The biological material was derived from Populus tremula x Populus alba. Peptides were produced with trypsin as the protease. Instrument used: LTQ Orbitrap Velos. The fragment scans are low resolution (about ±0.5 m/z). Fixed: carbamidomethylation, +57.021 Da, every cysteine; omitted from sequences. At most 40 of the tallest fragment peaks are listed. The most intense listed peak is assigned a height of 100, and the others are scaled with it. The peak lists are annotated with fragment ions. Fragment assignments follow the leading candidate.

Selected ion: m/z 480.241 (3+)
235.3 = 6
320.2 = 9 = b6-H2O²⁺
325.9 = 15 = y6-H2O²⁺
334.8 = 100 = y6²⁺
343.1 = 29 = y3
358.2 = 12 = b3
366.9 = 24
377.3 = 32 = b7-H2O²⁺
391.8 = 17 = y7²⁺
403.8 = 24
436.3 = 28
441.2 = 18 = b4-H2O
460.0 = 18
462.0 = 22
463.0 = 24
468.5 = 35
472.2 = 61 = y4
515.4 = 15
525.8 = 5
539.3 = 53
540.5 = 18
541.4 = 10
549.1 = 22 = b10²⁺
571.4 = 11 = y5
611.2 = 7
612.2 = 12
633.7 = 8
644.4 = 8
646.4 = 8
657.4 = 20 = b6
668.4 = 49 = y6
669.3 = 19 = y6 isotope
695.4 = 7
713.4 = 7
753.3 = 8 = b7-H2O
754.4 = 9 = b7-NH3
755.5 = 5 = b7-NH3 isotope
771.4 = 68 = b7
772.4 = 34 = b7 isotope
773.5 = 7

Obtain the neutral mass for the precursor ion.
Multiplying (m/z − 1.00728) by 3 gives a neutral mass of 1437.701 Da.

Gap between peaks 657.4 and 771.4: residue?
The difference is 114.0, which corresponds to asparagine (N), residue mass 114.0.

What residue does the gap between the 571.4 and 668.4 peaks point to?
It works out to 97.0, which fits proline (P) (residue mass 97.1).

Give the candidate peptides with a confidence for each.
HYGTPTNPVEPAR
Assignment confidence: 99%
Competing matches: none found

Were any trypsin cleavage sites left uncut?
No site was missed.

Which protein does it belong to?
Uncharacterized protein (POPTR_015G038600v4, A0ACC0RUV3, Populus trichocarpa), residues 126 to 138; it is shared, with other genes numbering 3.

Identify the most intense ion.
What appears at m/z 334.8 is y6²⁺, namely the last 6 residues (PVEPAR), charge 2+.

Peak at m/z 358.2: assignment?
That's b3 at m/z 358.2, in other words the first 3 residues (HYG), charge 1+.